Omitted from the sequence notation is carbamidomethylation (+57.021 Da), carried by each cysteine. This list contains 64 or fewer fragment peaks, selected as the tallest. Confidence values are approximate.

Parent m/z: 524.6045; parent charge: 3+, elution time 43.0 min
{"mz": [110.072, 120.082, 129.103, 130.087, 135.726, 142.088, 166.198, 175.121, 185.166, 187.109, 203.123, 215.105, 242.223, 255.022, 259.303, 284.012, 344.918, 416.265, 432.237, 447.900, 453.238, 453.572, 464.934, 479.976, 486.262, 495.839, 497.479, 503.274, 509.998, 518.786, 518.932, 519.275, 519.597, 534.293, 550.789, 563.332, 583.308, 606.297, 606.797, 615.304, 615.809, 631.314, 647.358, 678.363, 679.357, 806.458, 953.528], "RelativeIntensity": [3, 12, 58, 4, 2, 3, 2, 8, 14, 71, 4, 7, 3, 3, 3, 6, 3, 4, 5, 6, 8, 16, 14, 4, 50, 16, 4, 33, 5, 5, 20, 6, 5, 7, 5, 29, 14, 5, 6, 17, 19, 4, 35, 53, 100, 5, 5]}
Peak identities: 120.082 -> F immonium; 175.121 -> y(1); 187.109 -> a(2); 215.105 -> b(2); 416.265 -> y(3); 453.238 -> y(10)^3; 486.262 -> y(11)^3; 503.274 -> precursor-CH4SO^3; 518.786 -> y(8)-CH4SO^2; 518.932 -> precursor-NH3^3; 550.789 -> y(8)^2; 563.332 -> y(4); 583.308 -> y(9)-CH4SO^2; 606.297 -> y(9)-H2O^2; 606.797 -> y(9)-NH3^2; 615.304 -> y(9)^2; 615.809 -> y(9)^2+i; 647.358 -> y(10)-CH4SO^2; 678.363 -> y(5); 679.357 -> y(10)^2; 806.458 -> y(6); 953.528 -> y(7)
Proposed sequence: DVKEM(ox)FKDFQLR [firm]
Mass error: +6.5 ppm
Share of listed intensity explained: 72%
Bonds covered: 10 of 11
From protein: Disabled homolog 2 (DAB2, P98082)
Residues: 650-661

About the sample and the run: The biological material was derived from Homo sapiens. The peptides come from proteins digested with trypsin. Precursor fragmentation: HCD.